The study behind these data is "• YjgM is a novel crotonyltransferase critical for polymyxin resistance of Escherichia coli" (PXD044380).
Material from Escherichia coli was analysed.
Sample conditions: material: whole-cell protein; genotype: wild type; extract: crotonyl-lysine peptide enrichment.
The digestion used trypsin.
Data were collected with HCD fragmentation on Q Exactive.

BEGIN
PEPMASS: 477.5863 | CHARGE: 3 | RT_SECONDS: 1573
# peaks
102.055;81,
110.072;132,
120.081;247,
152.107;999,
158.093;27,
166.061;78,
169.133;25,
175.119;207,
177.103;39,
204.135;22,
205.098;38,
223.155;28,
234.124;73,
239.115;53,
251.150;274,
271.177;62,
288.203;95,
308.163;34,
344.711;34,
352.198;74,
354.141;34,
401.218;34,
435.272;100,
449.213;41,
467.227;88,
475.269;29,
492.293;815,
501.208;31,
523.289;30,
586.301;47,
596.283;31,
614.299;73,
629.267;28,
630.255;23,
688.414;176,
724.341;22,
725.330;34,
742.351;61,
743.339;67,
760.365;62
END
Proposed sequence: IHTDFEK(+68.03)GFIR, probability 0.99
PTMs: crotonylation on K7
Calculated monoisotopic mass: 1429.7354 Da
Organism: Escherichia coli
Observed mass: 1429.737 Da
Order taken from the database: I1-H2
Peak annotations:
492.29  y4+
251.15  b2+
120.08  Imm-F
175.12  y1+
688.41  y5+
110.07  Imm-H
435.27  y3+
288.20  y2+
467.23  b4+
102.06  Imm-E
352.20  b3+
614.30  b5+
743.34  b6+
271.18  y2-NH3+
239.12  int. HT
586.30  a5+
449.21  b4-H2O+
177.10  int. GF-CO
205.10  int. GF
725.33  b6-H2O+
354.14  int. HTD
401.22  int. K(+68.03)GF
344.71  y5++
596.28  b5-H2O+
501.21  int. HTDF
475.27  y4-NH3+
223.16  a2+
158.09  y1-NH3+